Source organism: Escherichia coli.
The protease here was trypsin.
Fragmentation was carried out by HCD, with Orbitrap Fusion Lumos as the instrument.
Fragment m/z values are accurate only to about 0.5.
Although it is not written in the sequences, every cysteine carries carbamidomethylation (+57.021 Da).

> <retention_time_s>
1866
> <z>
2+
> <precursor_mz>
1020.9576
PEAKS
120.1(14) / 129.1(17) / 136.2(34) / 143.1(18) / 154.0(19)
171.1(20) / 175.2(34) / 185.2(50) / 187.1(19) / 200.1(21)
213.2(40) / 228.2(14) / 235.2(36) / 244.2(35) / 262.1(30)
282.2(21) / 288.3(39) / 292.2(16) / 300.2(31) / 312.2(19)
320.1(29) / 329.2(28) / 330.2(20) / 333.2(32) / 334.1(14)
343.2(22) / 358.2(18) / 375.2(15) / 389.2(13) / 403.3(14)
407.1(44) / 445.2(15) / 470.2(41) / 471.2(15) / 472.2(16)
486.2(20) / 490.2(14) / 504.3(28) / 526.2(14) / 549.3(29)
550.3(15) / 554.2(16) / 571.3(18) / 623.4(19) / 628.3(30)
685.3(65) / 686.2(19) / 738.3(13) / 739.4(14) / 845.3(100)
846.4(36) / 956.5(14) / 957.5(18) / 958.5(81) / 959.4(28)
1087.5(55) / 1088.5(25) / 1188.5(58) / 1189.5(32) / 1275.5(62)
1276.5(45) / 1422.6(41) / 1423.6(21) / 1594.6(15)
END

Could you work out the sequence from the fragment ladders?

For the precursor at m/z 1020.9576 in charge state 2+, the neutral mass is 2039.901 Da.

Reading from the C-terminal end, the y series starts at water plus a proton (19.018):
y1 175.2: +156.2 = R
y2 262.1: +86.9 = S
y3 333.2: +71.1 = A
y4 470.2: +137.0 = H
y5 571.3: +101.1 = T
y6 628.3: +57.0 = G
y7 685.3: +57.0 = G
y8 845.3: +160.0 = C(+57.02)
y9 958.5: +113.2 = L/I
y10 1087.5: +129.0 = E
y11 1188.5: +101.0 = T
y12 1275.5: +87.0 = S
y13 1422.6: +147.1 = F
y15 1594.6: +172.0 = a mass that would fit A + T, or D + G
Spacing between the final y ion and MH+: 446.3 = a stretch that the mass alone does not identify

Start at 1.007 (a proton) and follow the b series from the N-terminus:
b2 213.2: +212.2 = a mass that would fit D + P, or L/I + V
b3 300.2: +87.0 = S
b5 504.3: +204.1 = a mass that would fit F + G, or G + M(+15.99)

The complement of y 1594.6 lies 147.1 from b 300.2: tentatively F, or M(+15.99)
The complement of y 1594.6 lies 57.0 from b 504.3: G
The complement of y 1422.6 lies 115.0 from b 504.3: D

So far the sequence reads {212.2}S{147.1}GDFSTELCGGTHASR, with masses in place of the unread parts. Read L as L or I.

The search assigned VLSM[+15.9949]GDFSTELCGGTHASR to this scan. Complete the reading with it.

Gap 212.2 -> VL (212.152)
Gap 147.1 -> M[+15.9949] (147.035)
Its calculated mass is 2039.904 Da, and the precursor gives 2039.901.

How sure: 0.99
Fragment matches:
845.3	y8
958.5	y9
685.3	y7
1275.5	y12
1188.5	y11
1087.5	y10
185.2	a2
1276.5	y12+i
1422.6	y13
470.2	y4
213.2	b2
846.4	y8+i
175.2	y1
1189.5	y11+i
333.2	y3
300.2	b3
628.3	y6
262.1	y2
959.4	y9+i
504.3	b5
1088.5	y10+i
1423.6	y13+i
282.2	b3-H2O
486.2	b5-H2O
686.2	y7+i
571.3	y5
554.2	y5-NH3
471.2	y4+i
1594.6	y15
120.1	immonium F
738.3	a7